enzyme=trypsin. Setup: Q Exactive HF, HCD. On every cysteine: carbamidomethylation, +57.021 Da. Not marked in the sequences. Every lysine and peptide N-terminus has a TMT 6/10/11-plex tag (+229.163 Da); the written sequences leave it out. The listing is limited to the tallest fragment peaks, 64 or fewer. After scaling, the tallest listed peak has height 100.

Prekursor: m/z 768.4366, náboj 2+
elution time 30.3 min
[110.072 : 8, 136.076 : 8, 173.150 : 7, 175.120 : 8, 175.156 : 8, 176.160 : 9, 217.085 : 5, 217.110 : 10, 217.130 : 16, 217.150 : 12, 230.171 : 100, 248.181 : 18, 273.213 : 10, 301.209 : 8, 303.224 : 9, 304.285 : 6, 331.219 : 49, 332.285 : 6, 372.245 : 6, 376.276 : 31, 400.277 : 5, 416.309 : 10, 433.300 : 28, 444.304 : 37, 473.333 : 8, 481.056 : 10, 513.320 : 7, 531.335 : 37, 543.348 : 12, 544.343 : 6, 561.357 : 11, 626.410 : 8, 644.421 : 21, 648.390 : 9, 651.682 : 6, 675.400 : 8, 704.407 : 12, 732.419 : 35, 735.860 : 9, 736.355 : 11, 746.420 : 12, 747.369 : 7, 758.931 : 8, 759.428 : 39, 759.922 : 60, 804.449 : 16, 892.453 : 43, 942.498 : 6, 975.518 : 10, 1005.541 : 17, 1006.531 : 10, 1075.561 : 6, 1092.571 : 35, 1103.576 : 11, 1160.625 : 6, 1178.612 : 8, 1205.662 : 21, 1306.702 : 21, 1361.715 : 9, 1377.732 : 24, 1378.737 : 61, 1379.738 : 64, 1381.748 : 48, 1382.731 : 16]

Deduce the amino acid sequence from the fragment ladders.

Precursor record: m/z 768.4366 | charge 2+ | neutral mass 1534.859 Da.

y fragments, read from the C-terminus, starting with one water and one proton (19.018):
y1 376.276: +357.258 = K(+229.16)
y2 433.300: +57.024 = G
y3 561.357: +128.057 = Q
y4 675.400: +114.043 = N
y5 732.419: +57.019 = G
y6 892.453: +160.034 = C(+57.02)
y7 1005.541: +113.088 = L/I
y8 1092.571: +87.030 = S
y9 1205.662: +113.091 = L/I
Remaining mass between the last y ion and MH+: 330.20 = T with the terminal +229.16

b series (read from the N-terminus; start 1.007, a proton):
b1 331.219: +330.212 = T with the terminal +229.16
b2 444.304: +113.085 = L/I
b3 531.335: +87.031 = S
b4 644.421: +113.086 = L/I
b5 804.449: +160.028 = C(+57.02)
b7 975.518: +171.069 = a gap (could be G + N, in either order)
b8 1103.576: +128.058 = Q
Difference between MH+ less water and the last b ion: 414.28 = a gap (could be G + K(+229.16), in either order)

The peptide assignment is TLSLCGNQGK, for which the calculated mass is 1534.854 Da. Note that the steps do not separate L from I.

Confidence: 0.99
Fragment annotation: 230.171 cleaved tag | 759.922 precursor-NH3²⁺ | 331.219 b1 | 892.453 y6 | 759.428 precursor-H2O²⁺ | 444.304 b2 | 531.335 b3 | 1092.571 y8 | 732.419 y5 | 376.276 y1 | 433.300 y2 | 644.421 b4 | 1205.662 y9 | 1005.541 y7 | 804.449 b5 | 543.348 y3-H2O | 1103.576 b8 | 561.357 y3 | 975.518 b7 | 416.309 a2 | 303.224 a1 | 626.410 b4-H2O | 675.400 y4 | 513.320 b3-H2O